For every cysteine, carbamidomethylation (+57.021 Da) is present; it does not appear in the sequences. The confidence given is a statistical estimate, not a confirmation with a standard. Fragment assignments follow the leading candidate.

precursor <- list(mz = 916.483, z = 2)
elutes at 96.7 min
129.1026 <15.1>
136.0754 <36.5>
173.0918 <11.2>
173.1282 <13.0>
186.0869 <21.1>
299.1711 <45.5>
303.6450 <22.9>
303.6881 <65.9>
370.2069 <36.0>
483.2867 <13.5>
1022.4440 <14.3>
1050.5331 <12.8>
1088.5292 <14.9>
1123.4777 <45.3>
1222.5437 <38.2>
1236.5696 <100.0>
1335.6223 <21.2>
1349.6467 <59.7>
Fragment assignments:
- 186.0869: b2
- 299.1711: b3
- 370.2069: b4
- 483.2867: b5
- 1050.5331: y9
- 1236.5696: y11
- 1349.6467: y12
Assignment: ANLAILGEENGDFTLVR
Match confidence: 0.90
Modifications: none
Monoisotopic mass: 1830.9476 Da
Matched intensity: 49%
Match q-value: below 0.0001

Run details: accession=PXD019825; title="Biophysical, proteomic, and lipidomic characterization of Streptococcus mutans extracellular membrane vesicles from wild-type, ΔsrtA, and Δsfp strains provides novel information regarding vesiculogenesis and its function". The sample was taken from Streptococcus mutans serotype C. Bligh and Dyer protein extraction, trypsin/Lys-C digestion, nanoLC on C18 with a 260 min gradient, Q Exactive HF Orbitrap, label-free, data-dependent acquisition. The protease used was trypsin. Instrument for these spectra: Q Exactive HF.